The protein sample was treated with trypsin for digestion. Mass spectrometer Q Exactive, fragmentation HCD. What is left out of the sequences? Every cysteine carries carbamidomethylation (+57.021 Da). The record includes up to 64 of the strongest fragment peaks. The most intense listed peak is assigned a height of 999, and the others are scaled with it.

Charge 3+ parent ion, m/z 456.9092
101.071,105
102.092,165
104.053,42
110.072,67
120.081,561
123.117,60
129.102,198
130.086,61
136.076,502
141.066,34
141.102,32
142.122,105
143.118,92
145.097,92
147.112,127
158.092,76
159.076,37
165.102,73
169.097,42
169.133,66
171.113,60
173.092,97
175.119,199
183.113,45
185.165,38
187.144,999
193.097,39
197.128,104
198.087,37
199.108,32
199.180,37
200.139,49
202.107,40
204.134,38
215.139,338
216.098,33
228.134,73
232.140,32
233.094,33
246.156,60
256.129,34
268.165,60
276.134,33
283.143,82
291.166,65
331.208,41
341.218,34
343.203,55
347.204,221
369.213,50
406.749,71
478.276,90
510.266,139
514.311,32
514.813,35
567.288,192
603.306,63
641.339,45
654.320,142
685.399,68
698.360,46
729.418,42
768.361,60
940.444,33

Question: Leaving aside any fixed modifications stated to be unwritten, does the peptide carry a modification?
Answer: No.

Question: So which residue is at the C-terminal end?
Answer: It is arginine (R).

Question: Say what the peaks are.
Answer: 175.119 -> y1 +R, 246.156 -> y2 +A, 347.204 -> y3 +T, 510.266 -> y4 +Y, 567.288 -> y5 +G, 654.320 -> y6 +S, 768.361 -> y7 +N, 940.444 -> y9 +AT, 215.139 -> b2 +TI, 158.092 -> y1-NH3, 165.102 -> y3-H2O 2+, 197.128 -> b2-H2O, 187.144 -> a2, 145.097 -> internal-TA-CO, 173.092 -> internal-TA, 198.087 -> internal-TN-H2O, 216.098 -> internal-TN, 136.076 -> immonium Y

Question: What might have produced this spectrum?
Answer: TIITATNSGYTAR (prob. 0.99)